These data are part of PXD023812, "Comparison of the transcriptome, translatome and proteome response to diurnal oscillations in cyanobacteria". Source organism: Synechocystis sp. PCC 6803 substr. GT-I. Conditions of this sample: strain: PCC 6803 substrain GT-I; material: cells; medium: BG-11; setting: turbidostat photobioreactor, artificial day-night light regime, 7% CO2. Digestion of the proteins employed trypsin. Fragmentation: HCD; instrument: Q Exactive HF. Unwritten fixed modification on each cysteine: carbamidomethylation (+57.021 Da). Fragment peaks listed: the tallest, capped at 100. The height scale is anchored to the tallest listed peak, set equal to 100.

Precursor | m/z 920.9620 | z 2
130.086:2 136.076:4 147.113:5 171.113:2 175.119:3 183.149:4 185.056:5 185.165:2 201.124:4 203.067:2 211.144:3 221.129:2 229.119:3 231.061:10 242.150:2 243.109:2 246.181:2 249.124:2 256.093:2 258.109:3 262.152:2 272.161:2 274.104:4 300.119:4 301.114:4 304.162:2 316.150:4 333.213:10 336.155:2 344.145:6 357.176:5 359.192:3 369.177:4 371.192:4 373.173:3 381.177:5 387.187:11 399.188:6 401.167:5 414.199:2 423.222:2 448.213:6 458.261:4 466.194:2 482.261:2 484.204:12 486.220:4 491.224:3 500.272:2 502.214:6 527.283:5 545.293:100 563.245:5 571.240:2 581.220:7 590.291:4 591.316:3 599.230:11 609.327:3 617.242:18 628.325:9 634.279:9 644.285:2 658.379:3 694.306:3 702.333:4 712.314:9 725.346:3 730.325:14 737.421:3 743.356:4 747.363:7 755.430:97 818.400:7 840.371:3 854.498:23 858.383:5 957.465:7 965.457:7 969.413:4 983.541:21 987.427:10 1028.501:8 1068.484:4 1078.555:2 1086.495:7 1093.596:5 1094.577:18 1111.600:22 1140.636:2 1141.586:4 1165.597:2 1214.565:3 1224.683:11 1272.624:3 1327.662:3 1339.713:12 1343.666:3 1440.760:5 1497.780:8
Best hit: N[Deamidated]DLGTDIQEVPIPDSVK, 0.99
PTMs: deamidation on N1
Elemental formula: C79H129N19O31
Share of listed intensity explained: 77%
Bond coverage: 14 of 16
Stretches of unproven order: N1-D2, P13-D14
Peak assignments:
y5	545.29
y7	755.43
y8	854.50
y10	1111.60
y9	983.54
y10-NH3	1094.58
b6	617.24
b7	730.33
y12	1339.71
b5-H2O	484.20
b6-H2O	599.23
int(DLGT)	387.19
y11	1224.68
b2	231.06
b9	987.43
y3	333.21
b7-H2O	712.31
y14	1497.78
b10	1086.50
b3	344.15
int(PDSV)	399.19
b5	502.21
int(DIQ)	357.18
b8	858.38
y1	147.11
b4	401.17
y5-H2O	527.28
y13	1440.76
y10-H2O	1093.60
int(PDS)	300.12
int(IQE)	371.19
b10-H2O	1068.48
int(PI-CO)	183.15
b9-H2O	969.41
a3	316.15
int(DL-CO)	201.12
a7	702.33
int(DIQE)	486.22
int(GTD)	274.10
int(QE)	258.11
int(PIPDSV)	609.33
a4	373.17
y7-H2O	737.42
int(DL)	229.12
b8-H2O	840.37
y6	658.38
int(PI)	211.14
int(IQ)	242.15
y2	246.18
a2	203.07
y1-NH3	130.09
int(LG)	171.11
int(GTD-H2O)	256.09
int(LGT)	272.16
int(PIPD)	423.22